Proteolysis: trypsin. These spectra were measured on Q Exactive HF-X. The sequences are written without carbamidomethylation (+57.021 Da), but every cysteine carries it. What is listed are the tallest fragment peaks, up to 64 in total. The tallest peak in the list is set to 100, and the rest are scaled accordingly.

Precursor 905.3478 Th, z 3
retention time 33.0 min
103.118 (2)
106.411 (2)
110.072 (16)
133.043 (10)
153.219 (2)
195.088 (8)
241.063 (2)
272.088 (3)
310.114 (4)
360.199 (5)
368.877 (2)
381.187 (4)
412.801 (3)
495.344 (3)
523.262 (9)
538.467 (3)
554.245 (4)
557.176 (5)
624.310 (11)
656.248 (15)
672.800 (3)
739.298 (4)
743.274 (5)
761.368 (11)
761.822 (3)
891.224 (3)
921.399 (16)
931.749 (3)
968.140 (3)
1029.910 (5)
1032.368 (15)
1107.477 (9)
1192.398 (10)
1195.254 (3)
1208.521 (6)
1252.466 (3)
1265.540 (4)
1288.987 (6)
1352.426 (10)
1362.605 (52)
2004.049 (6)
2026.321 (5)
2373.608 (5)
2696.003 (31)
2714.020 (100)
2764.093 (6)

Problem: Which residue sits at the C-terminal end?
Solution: Residue: arginine (R).

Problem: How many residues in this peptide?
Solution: The peptide has 23 residues.

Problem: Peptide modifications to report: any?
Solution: Modifications to report: none.

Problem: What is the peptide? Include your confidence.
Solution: {"HGDSCVSSSDCCPGTWCHTYANR": "secure"}

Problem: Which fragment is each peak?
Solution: imm H (110.072), imm C(cam) (133.043), b(2) (195.088), b(3) (310.114), y(3) (360.199), y(6)^2 (381.187), y(4) (523.262), y(8)^2 (554.245), b(5) (557.176), y(5) (624.310), b(6) (656.248), y(11)-18^2 (672.800), int PGTWCH (739.298), b(7) (743.274), y(6) (761.368), y(12)^2 (761.822), y(7) (921.399), b(10) (1032.368), y(8) (1107.477), b(11) (1192.398), y(9) (1208.521), y(10) (1265.540), y(22)^2 (1288.987), b(12) (1352.426), y(11) (1362.605), precursor (2714.020)